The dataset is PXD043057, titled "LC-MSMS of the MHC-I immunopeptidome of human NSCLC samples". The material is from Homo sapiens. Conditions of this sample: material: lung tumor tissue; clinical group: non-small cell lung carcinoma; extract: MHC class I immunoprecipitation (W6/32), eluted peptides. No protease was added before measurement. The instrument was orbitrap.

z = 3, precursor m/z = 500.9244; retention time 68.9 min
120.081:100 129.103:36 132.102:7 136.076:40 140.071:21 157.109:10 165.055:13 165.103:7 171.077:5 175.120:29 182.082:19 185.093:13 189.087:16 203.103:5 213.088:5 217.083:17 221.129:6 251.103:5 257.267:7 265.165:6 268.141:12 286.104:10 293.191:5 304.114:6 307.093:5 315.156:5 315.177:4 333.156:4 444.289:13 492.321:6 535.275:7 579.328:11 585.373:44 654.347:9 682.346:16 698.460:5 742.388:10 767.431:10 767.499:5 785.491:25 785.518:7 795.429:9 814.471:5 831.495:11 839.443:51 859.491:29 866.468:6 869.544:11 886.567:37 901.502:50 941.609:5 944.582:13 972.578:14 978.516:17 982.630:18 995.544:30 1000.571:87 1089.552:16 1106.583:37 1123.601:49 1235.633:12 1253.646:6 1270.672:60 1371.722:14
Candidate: ETFQRPYQYLR
Probability: 99%
Alternatives: -
Mass error: -0.5 ppm | Explained intensity: 40% | Cleavages seen: 8 of 10 | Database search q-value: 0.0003 | Protein match: E3 ubiquitin-protein ligase RNF213 (RNF213, Q63HN8) | Position in protein: 2162-2172
Matched peaks: 120.081 F immonium, 136.076 Y immonium, 157.109 y1-H2O+, 175.120 y1+, 203.103 a2+, 213.088 b2-H2O+, 579.328 y4+, 742.388 y5+, 839.443 y6+, 978.516 y7-NH3+, 995.544 y7+, 1106.583 y8-NH3+, 1123.601 y8+, 1253.646 y9-NH3+, 1270.672 y9+, 1371.722 y10+